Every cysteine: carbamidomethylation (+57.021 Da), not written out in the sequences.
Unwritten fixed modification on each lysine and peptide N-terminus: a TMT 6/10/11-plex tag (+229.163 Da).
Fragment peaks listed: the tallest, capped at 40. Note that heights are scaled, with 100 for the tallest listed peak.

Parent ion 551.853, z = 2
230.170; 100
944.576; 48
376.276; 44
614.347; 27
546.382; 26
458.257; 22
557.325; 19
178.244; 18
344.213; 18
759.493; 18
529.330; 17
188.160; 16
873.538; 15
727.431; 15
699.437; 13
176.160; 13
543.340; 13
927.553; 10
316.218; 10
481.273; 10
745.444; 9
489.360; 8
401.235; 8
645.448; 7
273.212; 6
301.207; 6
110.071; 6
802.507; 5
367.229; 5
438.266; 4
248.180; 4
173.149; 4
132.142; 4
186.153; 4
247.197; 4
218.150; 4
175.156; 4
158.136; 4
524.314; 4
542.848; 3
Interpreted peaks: 230.170 = whole tag, 316.218 = a1, 344.213 = b1, 376.276 = y1, 401.235 = b2, 458.257 = b3, 489.360 = y2, 529.330 = a4, 542.848 = precursor-H2O^2+, 543.340 = precursor-NH3^2+, 546.382 = y3, 557.325 = b4, 614.347 = b5, 645.448 = y4, 699.437 = a6, 727.431 = b6, 759.493 = y6
Call: NGGVGIK, 99%
PTMs: only the fixed ones | Intensity explained: 64% | Bond coverage: 6 of 6 | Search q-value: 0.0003 | Protein: Heat shock protein 105 kDa (HSPH1, Q92598) | Species: Homo sapiens | Precursor neutral mass: 1101.691 Da

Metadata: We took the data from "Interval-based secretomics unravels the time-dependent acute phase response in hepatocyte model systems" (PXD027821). The sample was taken from Homo sapiens. Sample details: material: secretome (cell culture supernatant). Protease: trypsin. What were the spectra measured on? Q Exactive.